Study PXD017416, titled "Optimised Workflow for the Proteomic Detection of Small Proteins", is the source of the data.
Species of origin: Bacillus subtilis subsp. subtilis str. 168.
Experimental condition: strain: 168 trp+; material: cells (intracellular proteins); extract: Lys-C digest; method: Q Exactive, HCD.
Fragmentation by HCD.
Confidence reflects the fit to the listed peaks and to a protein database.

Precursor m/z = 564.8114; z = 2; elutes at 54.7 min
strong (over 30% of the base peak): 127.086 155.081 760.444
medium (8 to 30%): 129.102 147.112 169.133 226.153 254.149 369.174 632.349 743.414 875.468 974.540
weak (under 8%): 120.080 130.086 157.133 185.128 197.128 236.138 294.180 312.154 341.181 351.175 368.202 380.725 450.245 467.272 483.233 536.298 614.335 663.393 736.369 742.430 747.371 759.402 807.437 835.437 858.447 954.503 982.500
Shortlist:
  GPVDPNRVFK 99%
PTMs: none; Theoretical neutral mass: 1127.6087 Da; Precursor error: -0.4 ppm; Intensity explained: 88%; Cleavages seen: 8 of 9; Protein match: Large ribosomal subunit protein uL3 (rplC, P42920); Measured neutral mass: 1127.608 Da; Order not shown by the fragments: N6-R7
Fragment matches: 120.080: immonium F; 127.086: a2; 129.102: y1-18; 130.086: y1-17; 147.112: y1; 155.081: b2; 169.133: internal PV-28; 197.128: internal PV; 226.153: a3; 236.138: b3-18; 254.149: b3; 294.180: y2; 312.154: internal PVD; 341.181: a4; 368.202: internal PNR; 369.174: b4; 380.725: y6(2+); 467.272: internal PNRV; 536.298: y9(2+); 614.335: internal PNRVF; 663.393: y5; 736.369: b7; 743.414: y6-17; 760.444: y6; 807.437: a8; 835.437: b8; 858.447: y7-17; 875.468: y7; 974.540: y8; 982.500: b9